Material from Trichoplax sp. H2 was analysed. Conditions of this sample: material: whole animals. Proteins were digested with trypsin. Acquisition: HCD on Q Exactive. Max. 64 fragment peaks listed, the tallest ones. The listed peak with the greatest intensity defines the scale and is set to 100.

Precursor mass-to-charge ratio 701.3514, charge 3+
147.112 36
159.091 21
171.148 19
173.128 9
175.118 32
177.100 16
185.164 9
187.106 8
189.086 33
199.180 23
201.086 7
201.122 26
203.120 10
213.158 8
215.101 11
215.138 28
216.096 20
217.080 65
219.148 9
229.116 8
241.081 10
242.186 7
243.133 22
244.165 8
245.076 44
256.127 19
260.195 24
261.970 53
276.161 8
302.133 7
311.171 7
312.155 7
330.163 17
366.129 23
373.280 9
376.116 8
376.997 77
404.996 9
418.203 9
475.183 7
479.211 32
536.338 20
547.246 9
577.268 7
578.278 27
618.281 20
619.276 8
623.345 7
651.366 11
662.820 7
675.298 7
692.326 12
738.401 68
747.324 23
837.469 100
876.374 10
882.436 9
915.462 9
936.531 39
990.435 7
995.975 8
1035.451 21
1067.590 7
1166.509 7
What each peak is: y1+ 147.11, a2+ 189.09, b2+ 217.08, y2-H2O+ 242.19, y2+ 260.20, internal VSD 302.13, b3-H2O+ 312.16, b3+ 330.16, internal SDY 366.13, y3+ 373.28, internal DEM 376.12, internal VDEM 475.18, internal SDYL 479.21, y4+ 536.34, y5+ 651.37, b6-NH3+ 675.30, b6+ 692.33, y6+ 738.40, y7+ 837.47, y8+ 936.53, b9+ 1035.45, y9+ 1067.59, b10+ 1166.51
Sequences that fit:
1. SELSQFVDEMVVSDYLIK (99%)
Monoisotopic mass: 2101.0289 Da | Mass error: +1.6 ppm | Cleavages seen: 12 of 17 | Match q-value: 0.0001 | Stretches of unproven order: S1-E2, S4-F6, V7-E9